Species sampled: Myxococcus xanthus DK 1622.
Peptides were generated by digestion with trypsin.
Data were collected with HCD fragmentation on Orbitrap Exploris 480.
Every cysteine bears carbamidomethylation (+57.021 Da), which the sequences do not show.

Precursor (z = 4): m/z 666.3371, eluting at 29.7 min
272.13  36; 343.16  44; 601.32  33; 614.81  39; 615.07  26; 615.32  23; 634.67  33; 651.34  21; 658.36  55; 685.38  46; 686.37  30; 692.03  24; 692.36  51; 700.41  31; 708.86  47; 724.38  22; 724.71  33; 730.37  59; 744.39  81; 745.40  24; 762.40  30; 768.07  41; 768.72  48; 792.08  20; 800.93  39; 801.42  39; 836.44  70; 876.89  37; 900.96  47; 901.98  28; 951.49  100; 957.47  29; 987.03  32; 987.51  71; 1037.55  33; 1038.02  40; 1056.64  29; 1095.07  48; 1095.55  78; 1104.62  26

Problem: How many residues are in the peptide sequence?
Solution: Length: 25 residues.

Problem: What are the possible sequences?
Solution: TSTALDTATEALASHLEQHPEQALK
P(correct): 99%

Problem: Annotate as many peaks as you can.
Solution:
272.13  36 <b(3)-H2O>; 343.16  44 <b(4)-H2O>; 601.32  33 <n/a>; 614.81  39 <n/a>; 615.07  26 <n/a>; 615.32  23 <n/a>; 634.67  33 <y(17) 3+>; 651.34  21 <n/a>; 658.36  55 <y(18) 3+>; 685.38  46 <y(6)>; 686.37  30 <n/a>; 692.03  24 <y(19) 3+>; 692.36  51 <b(20) 3+>; 700.41  31 <n/a>; 708.86  47 <y(12) 2+>; 724.38  22 <n/a>; 724.71  33 <n/a>; 730.37  59 <y(20) 3+>; 744.39  81 <y(13) 2+>; 745.40  24 <n/a>; 762.40  30 <n/a>; 768.07  41 <y(21) 3+>; 768.72  48 <n/a>; 792.08  20 <n/a>; 800.93  39 <y(14) 2+>; 801.42  39 <n/a>; 836.44  70 <y(15) 2+>; 876.89  37 <n/a>; 900.96  47 <y(16) 2+>; 901.98  28 <n/a>; 951.49  100 <y(17) 2+>; 957.47  29 <n/a>; 987.03  32 <y(18) 2+>; 987.51  71 <n/a>; 1037.55  33 <y(19) 2+>; 1038.02  40 <b(20) 2+>; 1056.64  29 <n/a>; 1095.07  48 <y(20) 2+>; 1095.55  78 <n/a>; 1104.62  26 <n/a>